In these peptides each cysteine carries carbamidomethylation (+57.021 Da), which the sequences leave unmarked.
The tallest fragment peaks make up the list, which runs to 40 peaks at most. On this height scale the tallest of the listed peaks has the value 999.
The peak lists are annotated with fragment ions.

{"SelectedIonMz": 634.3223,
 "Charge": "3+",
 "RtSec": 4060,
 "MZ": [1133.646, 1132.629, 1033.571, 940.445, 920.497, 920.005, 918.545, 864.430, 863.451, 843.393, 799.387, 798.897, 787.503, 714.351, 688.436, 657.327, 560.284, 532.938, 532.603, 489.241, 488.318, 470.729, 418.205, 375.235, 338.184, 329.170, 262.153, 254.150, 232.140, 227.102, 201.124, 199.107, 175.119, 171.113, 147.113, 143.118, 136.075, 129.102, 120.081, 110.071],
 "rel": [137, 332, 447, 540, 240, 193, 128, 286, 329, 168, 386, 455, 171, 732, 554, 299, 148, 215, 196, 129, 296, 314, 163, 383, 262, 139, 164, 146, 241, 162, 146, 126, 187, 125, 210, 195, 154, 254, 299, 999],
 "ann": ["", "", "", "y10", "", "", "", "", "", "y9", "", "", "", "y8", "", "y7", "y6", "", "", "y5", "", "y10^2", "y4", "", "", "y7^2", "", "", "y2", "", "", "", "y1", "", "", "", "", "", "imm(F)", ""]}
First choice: MSIFVVGINPEGPAAADGR, confident, 99%
PTMs: none | Precursor mass error: -3.3 ppm | Share of listed intensity explained: 30% | Observed mass: 1899.945 Da | Residues the ladder does not order: M1-N9, A16-D17

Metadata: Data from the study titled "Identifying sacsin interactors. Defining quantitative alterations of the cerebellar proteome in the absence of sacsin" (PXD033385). The study covers Homo sapiens and Mus musculus. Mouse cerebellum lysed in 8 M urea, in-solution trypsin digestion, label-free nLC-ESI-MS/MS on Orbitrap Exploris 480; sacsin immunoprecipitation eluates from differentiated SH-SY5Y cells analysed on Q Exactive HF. Experimental condition: strain: C57BL/6; material: cerebellum; genotype: wild type; extract: whole tissue lysate (8 M urea); method: Orbitrap Exploris 480. Peptides were produced with trypsin as the protease. Fragmentation technique: HCD.